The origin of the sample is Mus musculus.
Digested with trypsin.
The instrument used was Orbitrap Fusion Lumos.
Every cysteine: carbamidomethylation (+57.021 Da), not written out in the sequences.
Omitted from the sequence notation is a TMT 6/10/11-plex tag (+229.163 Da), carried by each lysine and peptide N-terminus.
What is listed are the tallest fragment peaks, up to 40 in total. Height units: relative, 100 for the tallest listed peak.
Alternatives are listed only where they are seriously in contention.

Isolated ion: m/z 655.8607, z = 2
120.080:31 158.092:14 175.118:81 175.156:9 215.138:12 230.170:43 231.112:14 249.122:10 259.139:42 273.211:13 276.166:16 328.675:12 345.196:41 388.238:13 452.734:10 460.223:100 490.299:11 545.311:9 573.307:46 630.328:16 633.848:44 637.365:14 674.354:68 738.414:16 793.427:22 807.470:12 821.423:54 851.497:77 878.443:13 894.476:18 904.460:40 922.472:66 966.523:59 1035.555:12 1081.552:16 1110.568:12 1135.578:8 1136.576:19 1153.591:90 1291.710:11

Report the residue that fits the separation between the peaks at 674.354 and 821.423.
gap=147.069; residue=phenylalanine (F); residue mass=147.068

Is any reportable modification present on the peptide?
Nope.

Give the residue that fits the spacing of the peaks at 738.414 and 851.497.
The separation is 113.083, consistent with leucine or isoleucine (L/I) at residue mass 113.084.

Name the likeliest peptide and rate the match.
{"DDLTFTITR": "near certain, 99%"}

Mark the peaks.
175.118: y1; 276.166: y2; 490.299: y4; 637.365: y5; 738.414: y6; 851.497: y7; 966.523: y8; 345.196: b1; 460.223: b2; 573.307: b3; 674.354: b4; 821.423: b5; 922.472: b6; 1035.555: b7; 158.092: y1-NH3; 259.139: y2-NH3; 904.460: b6-H2O; 545.311: a3; 793.427: a5; 894.476: a6; 215.138: LT internal; 231.112: TF-H2O internal; 249.122: TF internal; 120.080: immonium F; 230.170: whole tag

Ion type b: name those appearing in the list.
b1, b2, b3, b4, b5, b6 and b7.